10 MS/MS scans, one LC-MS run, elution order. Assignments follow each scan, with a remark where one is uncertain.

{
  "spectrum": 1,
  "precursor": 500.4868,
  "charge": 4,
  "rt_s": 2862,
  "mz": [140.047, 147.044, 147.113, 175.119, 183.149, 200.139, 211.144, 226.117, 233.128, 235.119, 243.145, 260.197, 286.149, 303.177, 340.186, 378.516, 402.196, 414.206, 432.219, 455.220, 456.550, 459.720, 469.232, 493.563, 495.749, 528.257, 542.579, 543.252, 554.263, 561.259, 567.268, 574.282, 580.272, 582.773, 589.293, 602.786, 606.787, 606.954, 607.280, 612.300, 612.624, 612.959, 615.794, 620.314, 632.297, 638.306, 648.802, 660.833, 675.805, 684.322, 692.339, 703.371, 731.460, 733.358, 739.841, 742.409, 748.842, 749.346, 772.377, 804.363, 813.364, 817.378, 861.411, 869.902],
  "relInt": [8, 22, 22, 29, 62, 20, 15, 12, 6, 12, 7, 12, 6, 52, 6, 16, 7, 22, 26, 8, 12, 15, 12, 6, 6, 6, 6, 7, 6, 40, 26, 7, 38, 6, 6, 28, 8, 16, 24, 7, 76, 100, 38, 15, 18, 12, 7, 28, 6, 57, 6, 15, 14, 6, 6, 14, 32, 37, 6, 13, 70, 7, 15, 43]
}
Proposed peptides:
  YPLEEHQRENAAEEQR (99%)
Calculated monoisotopic mass: 1997.9191 Da
Residues the ladder does not order: Q7-E9
Ion assignments:
y1	175.119
y2	303.177
y3	432.219
y4	561.259
y7	817.378
y10++	615.794
y12++	748.842
y13++	813.364
y13+++	542.579
y14++	869.902
y14+++	580.272
y15+++	612.624
y15++++	459.720
b5	632.297
b10++	648.802
b11++	684.322
b11+++	456.550
y2-NH3	286.149
y3-H2O	414.206
y4-H2O	543.252
y10-H2O++	606.787
y10-NH3++	607.280
y12-H2O++	739.841
y13-H2O++	804.363
b9-H2O++	582.773
b11-NH3++	675.805
a2	233.128
internal-PL-CO	183.149
internal-PL	211.144
internal-PLE	340.186
internal-PLEE	469.232
y15+++ iso1	612.959
y12++ iso1	749.346

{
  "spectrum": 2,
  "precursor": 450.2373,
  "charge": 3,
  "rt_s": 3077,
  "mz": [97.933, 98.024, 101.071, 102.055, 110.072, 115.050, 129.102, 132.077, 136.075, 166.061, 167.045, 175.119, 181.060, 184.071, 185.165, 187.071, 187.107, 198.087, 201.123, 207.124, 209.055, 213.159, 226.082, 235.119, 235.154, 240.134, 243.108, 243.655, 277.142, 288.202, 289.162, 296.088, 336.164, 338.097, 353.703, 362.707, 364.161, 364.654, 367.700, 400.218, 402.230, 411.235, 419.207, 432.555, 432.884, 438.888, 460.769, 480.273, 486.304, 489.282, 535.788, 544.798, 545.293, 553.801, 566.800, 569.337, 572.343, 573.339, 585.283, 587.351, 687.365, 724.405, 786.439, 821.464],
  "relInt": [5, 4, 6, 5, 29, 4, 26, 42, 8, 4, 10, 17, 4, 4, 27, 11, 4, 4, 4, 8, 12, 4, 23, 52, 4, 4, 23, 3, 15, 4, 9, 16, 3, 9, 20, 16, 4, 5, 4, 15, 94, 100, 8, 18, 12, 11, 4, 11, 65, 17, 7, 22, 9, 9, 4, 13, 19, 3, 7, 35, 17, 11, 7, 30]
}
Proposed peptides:
  NQEGVPHTPLTR (99%)
Calculated monoisotopic mass: 1347.6895 Da
Residues the ladder does not order: N1-Q2, P9-T11
Ion assignments:
y1	175.119
y4	486.304
y4++	243.655
y5	587.351
y6	724.405
y6++	362.707
y7	821.464
y7++	411.235
y8++	460.769
y9++	489.282
y10++	553.801
b2	243.108
y5-H2O	569.337
y6-H2O++	353.703
y7-H2O++	402.230
y9-H2O++	480.273
y10-H2O++	544.798
y10-NH3++	545.293
b2-NH3	226.082
internal-EG	187.071
internal-PH-CO	207.124
internal-PH	235.119
internal-PHT	336.164
Q immonium	101.071
E immonium	102.055
H immonium	110.072

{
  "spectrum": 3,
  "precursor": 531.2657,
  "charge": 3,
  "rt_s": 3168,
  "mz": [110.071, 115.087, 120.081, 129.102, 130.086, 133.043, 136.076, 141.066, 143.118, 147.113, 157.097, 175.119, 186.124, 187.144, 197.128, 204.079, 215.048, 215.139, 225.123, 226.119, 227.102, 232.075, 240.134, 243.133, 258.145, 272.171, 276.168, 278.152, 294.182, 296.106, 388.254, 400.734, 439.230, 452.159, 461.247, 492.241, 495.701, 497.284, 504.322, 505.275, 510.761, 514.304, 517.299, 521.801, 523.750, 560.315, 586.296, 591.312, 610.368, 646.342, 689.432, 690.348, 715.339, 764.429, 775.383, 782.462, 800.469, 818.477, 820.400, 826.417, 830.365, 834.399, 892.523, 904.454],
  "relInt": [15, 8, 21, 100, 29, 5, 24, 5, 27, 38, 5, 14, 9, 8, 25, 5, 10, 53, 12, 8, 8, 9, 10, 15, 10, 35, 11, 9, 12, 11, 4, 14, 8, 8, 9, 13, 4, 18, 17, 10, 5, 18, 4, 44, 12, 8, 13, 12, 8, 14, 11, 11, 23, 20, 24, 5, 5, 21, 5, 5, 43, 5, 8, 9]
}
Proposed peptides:
  FKEVSPEEEELQK (99%)
Calculated monoisotopic mass: 1590.7777 Da
Residues the ladder does not order: F1-K2, E3-S5, P6-E7, L11-Q12
Ion assignments:
y1	147.113
y3	388.254
y4	517.299
y5	646.342
y6	775.383
b2	276.168
b5	591.312
y1-H2O	129.102
y1-NH3	130.086
y2-NH3	258.145
y8-H2O++	492.241
F immonium	120.081

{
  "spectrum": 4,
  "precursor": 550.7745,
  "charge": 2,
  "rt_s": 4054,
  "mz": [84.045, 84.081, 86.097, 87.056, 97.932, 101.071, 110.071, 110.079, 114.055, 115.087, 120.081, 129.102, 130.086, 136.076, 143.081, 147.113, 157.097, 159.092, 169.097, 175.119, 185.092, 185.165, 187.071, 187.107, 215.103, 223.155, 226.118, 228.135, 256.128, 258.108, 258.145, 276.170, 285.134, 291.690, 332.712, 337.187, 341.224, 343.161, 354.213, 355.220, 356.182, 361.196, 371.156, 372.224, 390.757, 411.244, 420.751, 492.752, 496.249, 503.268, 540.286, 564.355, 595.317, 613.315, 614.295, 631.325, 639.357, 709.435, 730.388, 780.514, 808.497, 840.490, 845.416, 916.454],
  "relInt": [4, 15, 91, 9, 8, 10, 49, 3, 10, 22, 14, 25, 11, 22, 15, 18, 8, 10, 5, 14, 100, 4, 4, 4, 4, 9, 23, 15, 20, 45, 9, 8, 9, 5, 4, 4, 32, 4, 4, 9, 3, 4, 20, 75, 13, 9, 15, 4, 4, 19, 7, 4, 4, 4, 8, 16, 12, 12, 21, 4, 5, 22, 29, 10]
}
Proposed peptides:
  [Acetyl]-AAADVQMPQK (99%)
Calculated monoisotopic mass: 1099.5332 Da
Residues the ladder does not order: P8-Q9
Ion assignments:
y1	147.113
y3	372.224
y4	503.268
y5	631.325
y6	730.388
y7	845.416
y8	916.454
b1	114.055
b2	185.092
b3	256.128
b4	371.156
y1-H2O	129.102
y1-NH3	130.086
y2-NH3	258.145
y3-H2O	354.213
y5-NH3	614.295
a2	157.097
a3	228.135
a4	343.161
internal-AAD	258.108
Q-NH3 immonium	84.045
K-NH3 immonium	84.081
Q immonium	101.071

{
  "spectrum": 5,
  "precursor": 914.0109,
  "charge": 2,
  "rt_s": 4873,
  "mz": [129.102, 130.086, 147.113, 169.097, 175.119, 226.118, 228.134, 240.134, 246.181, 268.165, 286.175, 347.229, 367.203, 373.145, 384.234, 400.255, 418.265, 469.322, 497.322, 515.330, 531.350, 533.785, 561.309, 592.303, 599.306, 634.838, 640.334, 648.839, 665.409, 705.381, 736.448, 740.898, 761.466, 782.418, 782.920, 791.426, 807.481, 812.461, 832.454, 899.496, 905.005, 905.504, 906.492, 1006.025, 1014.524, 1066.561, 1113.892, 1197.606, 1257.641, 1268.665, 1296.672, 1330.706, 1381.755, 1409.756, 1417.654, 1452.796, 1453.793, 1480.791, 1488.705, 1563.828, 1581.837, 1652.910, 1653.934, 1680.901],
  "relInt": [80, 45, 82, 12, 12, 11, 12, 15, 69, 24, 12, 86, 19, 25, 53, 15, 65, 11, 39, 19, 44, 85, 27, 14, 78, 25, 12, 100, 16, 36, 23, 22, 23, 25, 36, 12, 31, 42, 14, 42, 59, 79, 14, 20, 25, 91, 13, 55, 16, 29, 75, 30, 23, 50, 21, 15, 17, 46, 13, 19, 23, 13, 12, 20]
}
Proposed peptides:
  LNRLPAAASGDMVLATVK (99%)
Calculated monoisotopic mass: 1826.0084 Da
Residues the ladder does not order: L1-N2, P5-A6, S9-D11
Ion assignments:
y1	147.113
y2	246.181
y3	347.229
y4	418.265
y5	531.350
y7	761.466
y14	1330.706
b2	228.134
b3	384.234
b4	497.322
b6	665.409
b7	736.448
b8	807.481
b11	1066.561
b11++	533.785
b12	1197.606
b12++	599.306
b13	1296.672
b13++	648.839
b14	1409.756
b14++	705.381
b15	1480.791
b15++	740.898
b16	1581.837
b16++	791.426
b17	1680.901
y1-H2O	129.102
y1-NH3	130.086
y4-H2O	400.255
b16-H2O	1563.828
b16-H2O++	782.418
a4	469.322
a14	1381.755
a15	1452.796
a17	1652.910
p-H2O++	905.005
p-NH3++	905.504
internal-PA	169.097
internal-PAA	240.134
internal-LAT-H2O	268.165
internal-LAT	286.175
b16-H2O++ iso1	782.920
a15 iso1	1453.793

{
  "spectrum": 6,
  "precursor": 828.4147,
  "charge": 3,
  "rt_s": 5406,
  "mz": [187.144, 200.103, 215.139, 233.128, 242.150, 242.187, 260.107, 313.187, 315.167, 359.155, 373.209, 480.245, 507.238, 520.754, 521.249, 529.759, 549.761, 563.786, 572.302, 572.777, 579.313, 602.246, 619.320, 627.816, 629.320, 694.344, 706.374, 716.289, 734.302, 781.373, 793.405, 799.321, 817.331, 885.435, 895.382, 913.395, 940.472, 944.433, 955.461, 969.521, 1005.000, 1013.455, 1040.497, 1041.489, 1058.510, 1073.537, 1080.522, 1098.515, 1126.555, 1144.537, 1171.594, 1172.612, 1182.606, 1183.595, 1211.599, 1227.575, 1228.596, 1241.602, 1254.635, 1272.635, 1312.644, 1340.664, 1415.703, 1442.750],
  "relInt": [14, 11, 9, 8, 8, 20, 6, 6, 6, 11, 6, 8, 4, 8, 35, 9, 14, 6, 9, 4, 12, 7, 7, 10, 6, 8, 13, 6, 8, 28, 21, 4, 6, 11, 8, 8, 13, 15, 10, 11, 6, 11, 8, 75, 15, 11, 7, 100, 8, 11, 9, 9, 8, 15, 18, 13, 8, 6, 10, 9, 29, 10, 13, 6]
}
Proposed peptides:
  LKPSSQSDNTITLGPYSDVDAFK (99%)
Calculated monoisotopic mass: 2482.2227 Da
Residues the ladder does not order: L1-K2, P3-T10, D20-K23
Ion assignments:
y4	480.245
y5	579.313
y6	694.344
y7	781.373
y8	944.433
y9	1041.489
y9++	521.249
y10	1098.515
y10++	549.761
y11	1211.599
y12	1312.644
b2	242.187
b10	1058.510
b10++	529.759
b11	1171.594
b12	1272.635
b14	1442.750
b10-H2O	1040.497
b10-H2O++	520.754
b12-H2O	1254.635
b12-H2O++	627.816
internal-TI-CO	187.144
internal-TI	215.139
internal-KPS	313.187
internal-PSSQSD	602.246

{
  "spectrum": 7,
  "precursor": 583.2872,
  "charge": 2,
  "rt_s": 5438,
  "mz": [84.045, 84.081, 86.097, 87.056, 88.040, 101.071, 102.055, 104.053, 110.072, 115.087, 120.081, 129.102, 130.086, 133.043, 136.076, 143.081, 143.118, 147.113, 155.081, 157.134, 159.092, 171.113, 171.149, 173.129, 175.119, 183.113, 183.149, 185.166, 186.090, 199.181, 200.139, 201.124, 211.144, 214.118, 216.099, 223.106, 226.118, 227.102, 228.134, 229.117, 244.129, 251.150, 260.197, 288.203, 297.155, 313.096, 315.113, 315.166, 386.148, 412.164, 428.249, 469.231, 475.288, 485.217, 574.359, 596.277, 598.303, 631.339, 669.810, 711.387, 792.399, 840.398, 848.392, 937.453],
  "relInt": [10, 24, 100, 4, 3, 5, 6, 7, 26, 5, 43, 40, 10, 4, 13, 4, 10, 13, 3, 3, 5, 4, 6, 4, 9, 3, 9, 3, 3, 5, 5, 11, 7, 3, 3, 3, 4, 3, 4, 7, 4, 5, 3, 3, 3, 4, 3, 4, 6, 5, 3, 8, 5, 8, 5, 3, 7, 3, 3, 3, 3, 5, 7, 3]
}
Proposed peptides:
  GLFGC[Carbamidomethyl]DVELR (65%)
Ion assignments:
y1	175.119
y2	288.203
y5	631.339
y7	848.392
b2	171.113
a2	143.118
E-H2O immonium	84.045
L/I immonium	86.097
D immonium	88.040
E immonium	102.055
F immonium	120.081
C(cam) immonium	133.043

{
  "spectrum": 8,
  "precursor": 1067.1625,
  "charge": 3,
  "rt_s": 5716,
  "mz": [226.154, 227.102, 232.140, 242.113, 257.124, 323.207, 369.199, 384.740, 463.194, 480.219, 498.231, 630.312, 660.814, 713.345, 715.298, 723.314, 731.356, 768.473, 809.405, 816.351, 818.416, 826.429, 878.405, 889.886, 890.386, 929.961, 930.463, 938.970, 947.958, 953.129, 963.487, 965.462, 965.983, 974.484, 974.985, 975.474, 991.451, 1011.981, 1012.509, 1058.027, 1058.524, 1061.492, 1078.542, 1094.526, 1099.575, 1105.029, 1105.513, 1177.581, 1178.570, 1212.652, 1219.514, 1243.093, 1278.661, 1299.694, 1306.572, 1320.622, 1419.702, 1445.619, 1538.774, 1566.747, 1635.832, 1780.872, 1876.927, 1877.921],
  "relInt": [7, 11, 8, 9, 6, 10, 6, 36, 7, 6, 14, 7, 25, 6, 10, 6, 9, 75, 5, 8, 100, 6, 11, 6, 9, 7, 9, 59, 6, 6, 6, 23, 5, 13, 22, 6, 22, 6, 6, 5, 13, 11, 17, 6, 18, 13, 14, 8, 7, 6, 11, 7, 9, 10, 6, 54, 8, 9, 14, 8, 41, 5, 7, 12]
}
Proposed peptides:
  NNDDKQYIWESDASSFSISEDPRGPTLK (90%)
Calculated monoisotopic mass: 3198.4742 Da
Residues the ladder does not order: N1-Q6, Y7-I8, S11-F16, S19-D21, P22-K28
Ion assignments:
y7	768.473
y7++	384.740
y10	1099.575
y11	1212.652
y12	1299.694
y19++	1011.981
y20++	1105.029
y22++	1243.093
b6	715.298
b8	991.451
b10	1306.572
y18-NH3	1876.927
y25-H2O++	1419.702
p-NH3+++	1061.492
internal-EDPR	498.231
y18-NH3 iso1	1877.921

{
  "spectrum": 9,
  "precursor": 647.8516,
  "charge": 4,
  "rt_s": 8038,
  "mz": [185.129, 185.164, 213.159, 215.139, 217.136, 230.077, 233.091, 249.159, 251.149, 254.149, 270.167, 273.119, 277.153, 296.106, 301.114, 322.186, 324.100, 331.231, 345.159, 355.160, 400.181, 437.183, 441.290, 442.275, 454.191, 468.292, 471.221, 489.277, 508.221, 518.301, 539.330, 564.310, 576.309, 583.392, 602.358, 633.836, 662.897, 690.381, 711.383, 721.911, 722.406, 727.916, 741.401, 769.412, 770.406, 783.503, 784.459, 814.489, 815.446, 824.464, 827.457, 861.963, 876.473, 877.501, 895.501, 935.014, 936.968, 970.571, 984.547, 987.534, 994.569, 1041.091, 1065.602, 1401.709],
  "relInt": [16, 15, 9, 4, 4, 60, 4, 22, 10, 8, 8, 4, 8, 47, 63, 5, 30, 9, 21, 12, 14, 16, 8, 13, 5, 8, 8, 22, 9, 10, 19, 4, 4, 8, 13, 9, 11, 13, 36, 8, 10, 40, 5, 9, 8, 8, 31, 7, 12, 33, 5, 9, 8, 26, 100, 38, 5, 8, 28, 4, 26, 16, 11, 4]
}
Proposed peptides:
  AIC[Carbamidomethyl]YIVDWLMIRPTLFQHLAK (99%)
Calculated monoisotopic mass: 2587.3807 Da
Residues the ladder does not order: A1-I2, M10-Q17, L19-K21
Ion assignments:
y3	331.231
y4	468.292
y12++	727.916
y13++	784.459
y14++	877.501
y15++	935.014
y16++	984.547
y17++	1041.091
b2	185.129
b3	345.159
b4	508.221
internal-HLA	322.186
internal-IC[Carbamidomethyl]Y	437.183

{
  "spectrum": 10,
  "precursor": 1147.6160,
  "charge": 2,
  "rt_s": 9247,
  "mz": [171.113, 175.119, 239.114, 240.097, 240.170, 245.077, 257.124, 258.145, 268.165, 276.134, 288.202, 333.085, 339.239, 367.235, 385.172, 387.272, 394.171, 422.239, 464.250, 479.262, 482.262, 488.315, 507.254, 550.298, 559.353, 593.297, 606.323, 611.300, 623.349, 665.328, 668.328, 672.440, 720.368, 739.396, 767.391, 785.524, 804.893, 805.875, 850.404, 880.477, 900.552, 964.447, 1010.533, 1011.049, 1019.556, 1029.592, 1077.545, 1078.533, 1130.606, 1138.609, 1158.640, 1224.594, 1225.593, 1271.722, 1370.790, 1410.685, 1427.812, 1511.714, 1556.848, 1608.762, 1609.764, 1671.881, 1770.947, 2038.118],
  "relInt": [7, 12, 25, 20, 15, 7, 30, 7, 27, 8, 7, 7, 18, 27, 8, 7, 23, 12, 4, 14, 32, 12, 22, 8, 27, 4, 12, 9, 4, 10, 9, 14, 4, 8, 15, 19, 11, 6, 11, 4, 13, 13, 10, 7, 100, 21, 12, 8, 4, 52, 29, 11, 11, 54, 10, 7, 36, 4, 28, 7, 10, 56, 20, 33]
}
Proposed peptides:
  QQPGLVDEGVLEEDIIATVLR (99%)
Calculated monoisotopic mass: 2293.2165 Da
Residues the ladder does not order: P3-L5
Ion assignments:
y1	175.119
y2	288.202
y3	387.272
y4	488.315
y5	559.353
y6	672.440
y7	785.524
y8	900.552
y9	1029.592
y10	1158.640
y11	1271.722
y12	1370.790
y13	1427.812
y14	1556.848
y15	1671.881
y16	1770.947
y19	2038.118
y19++	1019.556
b2	257.124
b6	623.349
y19-NH3++	1011.049
b2-H2O	239.114
b2-NH3	240.097
b4-NH3	394.171
b5-NH3	507.254
b6-NH3	606.323
b7-H2O	720.368
p-H2O++	1138.609
internal-GL	171.113
internal-DE	245.077
internal-PGL	268.165
internal-PGLV	367.235
internal-PGLVD	482.262
internal-PGLVDE	611.300

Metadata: Sampled organism(s): Nematostella vectensis. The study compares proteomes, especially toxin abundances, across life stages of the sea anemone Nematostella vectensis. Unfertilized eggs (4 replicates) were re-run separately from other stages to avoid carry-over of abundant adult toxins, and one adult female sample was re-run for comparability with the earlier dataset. Enzyme: trypsin. Peptides were fragmented with HCD and the spectra were recorded on Q Exactive.